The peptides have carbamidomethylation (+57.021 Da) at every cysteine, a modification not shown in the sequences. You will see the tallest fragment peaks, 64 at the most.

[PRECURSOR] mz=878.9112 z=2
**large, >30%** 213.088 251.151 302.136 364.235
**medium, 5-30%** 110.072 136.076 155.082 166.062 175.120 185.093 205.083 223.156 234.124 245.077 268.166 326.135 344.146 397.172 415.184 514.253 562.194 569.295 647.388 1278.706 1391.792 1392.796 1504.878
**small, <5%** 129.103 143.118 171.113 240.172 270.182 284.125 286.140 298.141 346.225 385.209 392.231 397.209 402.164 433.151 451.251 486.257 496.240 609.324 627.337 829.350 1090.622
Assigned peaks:
| m/z | ion |
|---|---|
| 205.083 | y2 +DA |
| 302.136 | y3 +P |
| 569.295 | y6 +PGL |
| 245.077 | b2 +ED |
| 344.146 | b3 +V |
| 415.184 | b4 +A |
| 514.253 | b5 +V |
| 627.337 | b6 +I |
| 284.125 | y3-H2O |
| 397.209 | y4-H2O |
| 326.135 | b3-H2O |
| 397.172 | b4-H2O |
| 496.240 | b5-H2O |
| 609.324 | b6-H2O |
| 486.257 | a5 |
| 268.166 | internal-PGL |
| 270.182 | internal-VAV |
| 286.140 | internal-DVA |
| 385.209 | internal-DVAV |
| 402.164 | internal-SGQE |
| 433.151 | internal-CSGQ |
Sequence: EDVAVICSGQEPGLPDA - confident
Molecular formula: C73H117N19O29S
Share of listed intensity explained: 40%
Backbone bonds with an ion: 8 of 16
Source protein: CD5 molecule like (CD5L, A0A9L0TP99)
Position in protein: 373-389
Species: Equus caballus
Order not shown by the fragments: E1-D2, C7-E11, P12-L14, D16-A17
Probable second peptide in the scan: IHLISTQTTIPYVLR, 2+, precursor 878.02. Ions: y1 175.120, b2 251.151, b3 364.235, y5 647.388, y9 1090.622, y11 1278.706, y12 1391.792, y13 1504.878

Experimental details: Species sampled: Equus caballus. The protein sample was treated with trypsin for digestion. Which instrument? Q Exactive.